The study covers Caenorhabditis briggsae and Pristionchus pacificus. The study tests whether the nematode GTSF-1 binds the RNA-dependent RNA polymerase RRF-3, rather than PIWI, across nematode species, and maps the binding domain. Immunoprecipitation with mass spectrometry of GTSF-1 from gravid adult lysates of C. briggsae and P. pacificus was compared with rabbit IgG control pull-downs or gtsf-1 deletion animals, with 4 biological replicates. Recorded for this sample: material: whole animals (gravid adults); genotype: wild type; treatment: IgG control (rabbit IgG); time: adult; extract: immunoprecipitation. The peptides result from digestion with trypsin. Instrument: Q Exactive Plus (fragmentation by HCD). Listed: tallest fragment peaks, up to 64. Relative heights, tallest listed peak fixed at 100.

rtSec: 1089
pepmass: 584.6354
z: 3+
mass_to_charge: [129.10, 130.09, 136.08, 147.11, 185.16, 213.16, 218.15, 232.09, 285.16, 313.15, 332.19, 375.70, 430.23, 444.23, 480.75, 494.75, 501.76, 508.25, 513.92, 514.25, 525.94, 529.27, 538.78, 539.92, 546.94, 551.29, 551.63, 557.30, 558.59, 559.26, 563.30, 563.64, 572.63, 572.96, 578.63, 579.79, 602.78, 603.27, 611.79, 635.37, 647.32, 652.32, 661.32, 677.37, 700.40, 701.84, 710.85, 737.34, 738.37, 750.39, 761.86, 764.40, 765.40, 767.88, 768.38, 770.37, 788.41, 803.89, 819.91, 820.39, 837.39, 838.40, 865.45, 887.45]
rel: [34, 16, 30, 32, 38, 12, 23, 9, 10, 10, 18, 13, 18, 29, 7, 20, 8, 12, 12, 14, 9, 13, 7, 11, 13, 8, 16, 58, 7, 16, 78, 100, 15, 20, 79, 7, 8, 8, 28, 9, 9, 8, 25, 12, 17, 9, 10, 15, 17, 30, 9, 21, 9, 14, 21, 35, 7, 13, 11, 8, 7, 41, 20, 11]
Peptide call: IVHREDHTSM(ox)VVNAK, firm, 99%
Elemental formula: C73H122N24O24S
Mass error: +3.4 ppm
Bond coverage: 13 of 14
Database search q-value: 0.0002
Protein match: Cle-1 (WBGene00096046, A0A2A6CIR4)
Protein's organism: Pristionchus pacificus
Observed mass: 1750.884 Da
Order not fixed by the main ion series: R4-E5
Ion assignments:
563.64: p-64^3 M+1
578.63: p-18^3
563.30: p-64^3
185.16: a2
770.37: y13^2
129.10: y1-18
147.11: y1
750.39: b6
444.23: b7^2
611.79: b10^2
661.32: b11^2
218.15: y2
768.38: b13^2 M+1
764.40: y7
494.75: b8^2
865.45: y8
332.19: y3
738.37: y13-64^2
700.40: y7-64
130.09: y1-17
559.26: y10^2
514.25: y13^3 M+1
767.88: b13^2
375.70: b6^2
546.94: y14^3
529.27: b9-18^2
213.16: b2
677.37: y6
513.92: y13^3
887.45: b7
819.91: y14^2
285.16: internal VNA
710.85: b12^2
701.84: y12^2
635.37: b5
761.86: y13-17^2
501.76: y9^2
602.78: b10-18^2
603.27: b10-17^2
652.32: b11-18^2